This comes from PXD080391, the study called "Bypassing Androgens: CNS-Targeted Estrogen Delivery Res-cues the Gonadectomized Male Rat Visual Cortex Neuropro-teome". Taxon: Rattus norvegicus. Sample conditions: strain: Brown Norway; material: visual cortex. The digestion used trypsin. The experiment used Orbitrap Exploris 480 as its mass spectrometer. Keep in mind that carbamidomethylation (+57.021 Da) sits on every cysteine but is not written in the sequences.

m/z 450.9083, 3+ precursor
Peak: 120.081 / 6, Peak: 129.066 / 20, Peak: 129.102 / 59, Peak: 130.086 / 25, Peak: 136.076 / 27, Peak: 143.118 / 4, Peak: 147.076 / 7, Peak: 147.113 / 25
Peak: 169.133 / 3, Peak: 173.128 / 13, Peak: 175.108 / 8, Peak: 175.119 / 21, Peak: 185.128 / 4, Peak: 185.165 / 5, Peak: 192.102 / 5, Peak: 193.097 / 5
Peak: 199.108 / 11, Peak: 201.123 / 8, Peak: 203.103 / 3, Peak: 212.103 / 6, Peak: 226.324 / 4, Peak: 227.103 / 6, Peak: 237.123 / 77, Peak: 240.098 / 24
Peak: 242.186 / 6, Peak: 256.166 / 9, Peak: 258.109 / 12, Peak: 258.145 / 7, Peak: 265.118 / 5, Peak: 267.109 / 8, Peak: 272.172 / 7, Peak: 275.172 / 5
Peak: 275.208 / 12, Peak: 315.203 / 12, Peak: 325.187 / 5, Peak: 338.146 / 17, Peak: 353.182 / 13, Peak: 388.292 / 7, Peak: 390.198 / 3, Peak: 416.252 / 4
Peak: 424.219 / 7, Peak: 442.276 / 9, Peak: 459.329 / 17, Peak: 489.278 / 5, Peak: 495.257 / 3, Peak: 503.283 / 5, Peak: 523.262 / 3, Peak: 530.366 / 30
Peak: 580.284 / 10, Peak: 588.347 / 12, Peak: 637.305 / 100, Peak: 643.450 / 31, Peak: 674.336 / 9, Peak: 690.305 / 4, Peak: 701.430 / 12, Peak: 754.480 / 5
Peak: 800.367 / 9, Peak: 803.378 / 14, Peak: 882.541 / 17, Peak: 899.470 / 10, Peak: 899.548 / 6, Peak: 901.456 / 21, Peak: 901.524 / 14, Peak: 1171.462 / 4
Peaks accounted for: 147.113: y1 | 275.172: y2 | 390.198: y3 | 503.283: y4 | 203.103: b2 | 129.102: y1-H2O | 130.086: y1-NH3 | 258.145: y2-NH3 | 175.108: a2
Peptide call: TTTSKETVLDQK, 90%
Modifications: none
Elemental formula: C56H99N15O23
Calculated monoisotopic mass: 1349.7038 Da
Precursor mass error: -0.6 ppm
Matched intensity: 16%
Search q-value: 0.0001
Observed mass: 1349.703 Da